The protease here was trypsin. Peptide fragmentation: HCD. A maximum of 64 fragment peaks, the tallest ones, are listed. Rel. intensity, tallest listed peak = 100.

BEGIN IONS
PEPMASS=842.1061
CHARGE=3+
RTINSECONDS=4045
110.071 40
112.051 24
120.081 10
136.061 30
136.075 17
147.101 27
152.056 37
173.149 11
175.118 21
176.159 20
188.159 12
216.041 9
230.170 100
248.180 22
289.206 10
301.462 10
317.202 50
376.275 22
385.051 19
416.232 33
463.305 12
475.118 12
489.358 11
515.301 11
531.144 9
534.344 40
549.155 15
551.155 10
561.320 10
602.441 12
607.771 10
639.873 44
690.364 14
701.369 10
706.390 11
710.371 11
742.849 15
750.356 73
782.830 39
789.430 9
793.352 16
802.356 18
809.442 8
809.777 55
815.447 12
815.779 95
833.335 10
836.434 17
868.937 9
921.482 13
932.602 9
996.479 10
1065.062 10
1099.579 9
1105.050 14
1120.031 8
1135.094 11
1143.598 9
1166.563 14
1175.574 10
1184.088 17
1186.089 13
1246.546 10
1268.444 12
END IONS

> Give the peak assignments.
  120.081 imm F
  136.075 imm Y
  216.041 imm Y(ph)
  230.170 cleaved tag
  289.206 a1
  317.202 b1
  376.275 y1
  463.305 y2
  534.344 y3
  561.320 b3
  639.873 y8++
  690.364 b4
  706.390 y5
  789.430 b5
  809.442 p-H3PO4+++
  836.434 p-NH3+++
  921.482 y7
  1246.546 b8

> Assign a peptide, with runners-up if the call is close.
1. [+229.1629]-SPFEVY[+79.9663]VDK[+229.1629]SQGDASK[+229.1629] - 99%

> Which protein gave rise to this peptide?
Filamin-A (FLNA, P21333), residues 368 to 383.